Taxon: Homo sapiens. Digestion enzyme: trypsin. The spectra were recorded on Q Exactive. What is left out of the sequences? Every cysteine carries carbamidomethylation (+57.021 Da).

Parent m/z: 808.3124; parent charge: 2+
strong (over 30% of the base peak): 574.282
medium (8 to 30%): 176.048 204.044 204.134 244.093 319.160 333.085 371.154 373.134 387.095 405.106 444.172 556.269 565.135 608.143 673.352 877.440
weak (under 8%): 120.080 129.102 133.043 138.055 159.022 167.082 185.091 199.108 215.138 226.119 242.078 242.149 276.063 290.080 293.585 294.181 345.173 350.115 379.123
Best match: [Carbamyl]-CECDMGFVPSADGK
Assignment confidence: strong, 90%
Alternative assignments: -
Modifications: carbamylation on the N-terminus; Chemical formula: C64H98N18O25S3; Calculated mass: 1614.6113 Da; Intensity explained: 80%; Bonds covered: 8 of 13; Source protein: Fibrillin-1 (FBN1, P35555); Protein positions: 1429-1442; Species: Homo sapiens; Neutral mass: 1614.610 Da
Ions assigned:
ion	m/z
imm(F)	120.08
y(1)-H2O	129.10
imm(C(cam))	133.04
internal PS-H2O	167.08
a(1)	176.05
internal PS	185.09
b(1)	204.04
y(2)	204.13
internal ADG	244.09
internal CD	276.06
internal EC	290.08
y(3)	319.16
b(2)	333.09
internal PSAD	371.15
internal ECD-H2O	387.10
internal ECD	405.11
y(6)-H2O	556.27
y(6)	574.28
b(4)	608.14
y(7)	673.35
y(9)	877.44